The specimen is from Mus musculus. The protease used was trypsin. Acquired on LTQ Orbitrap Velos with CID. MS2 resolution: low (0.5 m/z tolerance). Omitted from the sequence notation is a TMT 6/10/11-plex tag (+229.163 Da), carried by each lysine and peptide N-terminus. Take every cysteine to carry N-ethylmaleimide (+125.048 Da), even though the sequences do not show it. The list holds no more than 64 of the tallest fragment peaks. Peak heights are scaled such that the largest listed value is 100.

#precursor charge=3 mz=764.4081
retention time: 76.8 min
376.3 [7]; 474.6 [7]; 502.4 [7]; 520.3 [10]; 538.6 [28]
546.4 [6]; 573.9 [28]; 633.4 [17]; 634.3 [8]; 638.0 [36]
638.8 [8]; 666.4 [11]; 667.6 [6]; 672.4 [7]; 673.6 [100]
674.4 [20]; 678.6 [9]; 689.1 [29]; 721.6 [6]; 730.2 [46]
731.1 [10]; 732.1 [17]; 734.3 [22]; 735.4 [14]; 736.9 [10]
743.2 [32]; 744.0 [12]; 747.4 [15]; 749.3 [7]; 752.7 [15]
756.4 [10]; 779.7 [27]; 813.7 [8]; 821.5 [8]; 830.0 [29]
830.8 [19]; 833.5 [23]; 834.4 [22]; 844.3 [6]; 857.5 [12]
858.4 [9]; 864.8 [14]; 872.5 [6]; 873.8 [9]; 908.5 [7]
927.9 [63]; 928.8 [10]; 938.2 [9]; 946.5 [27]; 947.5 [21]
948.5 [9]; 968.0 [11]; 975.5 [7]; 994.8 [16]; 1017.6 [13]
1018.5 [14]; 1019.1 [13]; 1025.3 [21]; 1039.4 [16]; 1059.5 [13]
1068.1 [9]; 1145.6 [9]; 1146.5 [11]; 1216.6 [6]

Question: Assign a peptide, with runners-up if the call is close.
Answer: CHAPLAQAQALVTSELER
Est. probability: 99%

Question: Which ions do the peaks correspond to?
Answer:
673.6,b10^2
730.2,b11^2
638.0,b9^2
830.0,b13^2
779.7,b12^2
946.5,y8
833.5,y7
734.3,y6
633.4,y5
994.8,b16^2
1017.6,y9
1059.5,b17^2
666.4,b3
1146.5,b8
1145.6,y10
938.2,b15^2
873.8,b14^2
813.7,y15^2
634.3,y5 13C
908.5,y17-H2O^2
546.4,y4
667.6,b3 13C
1216.6,y11

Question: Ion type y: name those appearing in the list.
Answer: y4, y5, y6, y7, y8, y9, y10, y11 and y15.

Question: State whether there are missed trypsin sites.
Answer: Count: 0.

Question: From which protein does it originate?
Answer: Protein FAM136A (Fam136a, Q9CR98), residues 57 to 74.